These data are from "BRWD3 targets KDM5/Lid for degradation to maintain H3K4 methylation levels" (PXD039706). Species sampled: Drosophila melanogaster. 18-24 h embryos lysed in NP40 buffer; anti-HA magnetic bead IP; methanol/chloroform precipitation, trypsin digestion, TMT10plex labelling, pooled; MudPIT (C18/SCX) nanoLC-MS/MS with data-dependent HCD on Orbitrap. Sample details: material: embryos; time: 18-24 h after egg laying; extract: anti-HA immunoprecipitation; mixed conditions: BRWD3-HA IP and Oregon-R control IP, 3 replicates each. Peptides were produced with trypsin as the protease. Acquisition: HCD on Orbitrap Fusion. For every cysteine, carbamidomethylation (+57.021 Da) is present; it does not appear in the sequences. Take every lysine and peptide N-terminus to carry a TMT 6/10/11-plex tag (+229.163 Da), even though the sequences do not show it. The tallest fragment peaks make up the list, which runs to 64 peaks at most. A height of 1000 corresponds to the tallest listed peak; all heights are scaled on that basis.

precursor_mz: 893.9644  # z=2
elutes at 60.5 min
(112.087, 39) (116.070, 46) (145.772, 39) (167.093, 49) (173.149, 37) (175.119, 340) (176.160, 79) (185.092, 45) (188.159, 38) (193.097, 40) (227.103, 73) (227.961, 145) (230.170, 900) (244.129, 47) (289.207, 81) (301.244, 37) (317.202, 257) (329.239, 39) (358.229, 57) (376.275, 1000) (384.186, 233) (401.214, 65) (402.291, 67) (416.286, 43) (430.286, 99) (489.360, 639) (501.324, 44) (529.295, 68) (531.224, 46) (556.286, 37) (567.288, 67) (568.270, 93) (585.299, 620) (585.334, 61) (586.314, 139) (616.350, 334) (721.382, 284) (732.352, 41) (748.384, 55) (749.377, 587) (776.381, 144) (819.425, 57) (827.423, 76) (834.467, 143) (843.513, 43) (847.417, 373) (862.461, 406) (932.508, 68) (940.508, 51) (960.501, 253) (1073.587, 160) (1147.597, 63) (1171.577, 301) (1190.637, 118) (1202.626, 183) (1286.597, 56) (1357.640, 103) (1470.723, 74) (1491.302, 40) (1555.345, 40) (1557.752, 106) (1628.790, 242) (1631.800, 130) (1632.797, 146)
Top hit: SIADCAILEPSPER
Probability: 0.99
Mods: only the fixed ones; Mass error: +0.5 ppm; Matched intensity: 50%; Bonds covered: 11 of 13
Labelled peaks:
y1	175.119
y3	401.214
y5	585.299
y7	827.423
y8	940.508
y10	1171.577
y11	1286.597
y12	1357.640
y13	1470.723
b1	317.202
b2	430.286
b3	501.324
b4	616.350
b5	776.381
b6	847.417
b7	960.501
b8	1073.587
b9	1202.626
y3-NH3	384.186
y5-H2O	567.288
y5-NH3	568.270
a1	289.207
a2	402.291
a5	748.384
a6	819.425
a7	932.508
Imm-R-NH3	112.087
intact tag	230.170